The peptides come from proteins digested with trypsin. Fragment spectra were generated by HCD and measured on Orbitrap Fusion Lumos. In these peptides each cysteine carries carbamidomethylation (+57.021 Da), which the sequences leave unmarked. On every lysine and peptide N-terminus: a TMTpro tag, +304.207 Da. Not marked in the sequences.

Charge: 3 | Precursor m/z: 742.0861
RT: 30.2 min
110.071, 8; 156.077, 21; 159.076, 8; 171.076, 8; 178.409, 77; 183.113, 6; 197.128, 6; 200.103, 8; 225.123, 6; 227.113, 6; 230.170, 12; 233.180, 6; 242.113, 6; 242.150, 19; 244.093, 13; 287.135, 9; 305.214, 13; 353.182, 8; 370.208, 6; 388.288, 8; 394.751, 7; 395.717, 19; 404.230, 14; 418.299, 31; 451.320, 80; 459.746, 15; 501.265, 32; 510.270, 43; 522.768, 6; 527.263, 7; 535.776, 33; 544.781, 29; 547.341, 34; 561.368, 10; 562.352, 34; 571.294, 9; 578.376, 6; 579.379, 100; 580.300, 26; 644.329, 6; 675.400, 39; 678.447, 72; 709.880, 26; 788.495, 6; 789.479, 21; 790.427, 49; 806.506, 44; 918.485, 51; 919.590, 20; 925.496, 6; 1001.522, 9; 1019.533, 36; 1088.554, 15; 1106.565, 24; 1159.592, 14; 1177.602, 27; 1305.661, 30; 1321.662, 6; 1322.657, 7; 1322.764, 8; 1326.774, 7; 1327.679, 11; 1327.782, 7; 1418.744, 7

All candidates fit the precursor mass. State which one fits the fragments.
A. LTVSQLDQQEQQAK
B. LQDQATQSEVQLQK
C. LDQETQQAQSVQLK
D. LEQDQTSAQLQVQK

Candidate D.

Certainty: 0.99
Assignments: {"y1": 451.320, "y2": 579.379, "y3": 678.447, "y4": 806.506, "y5": 919.590, "b1": 418.299, "b2": 547.341, "b3": 675.400, "b4": 790.427, "b5": 918.485, "b6": 1019.533, "b7": 1106.565, "b8": 1177.602, "b9": 1305.661, "b10": 1418.744, "y2-H2O": 561.368, "y2-NH3": 562.352, "y4-H2O": 788.495, "y4-NH3": 789.479, "b6-H2O": 1001.522, "b7-H2O": 1088.554, "b8-H2O": 1159.592, "int(SA)": 159.076, "int(AQ)": 200.103, "int(QL)": 242.150, "int(QD)": 244.093, "int(SAQ)": 287.135, "int(QLQ)": 370.208, "intact tag": 305.214}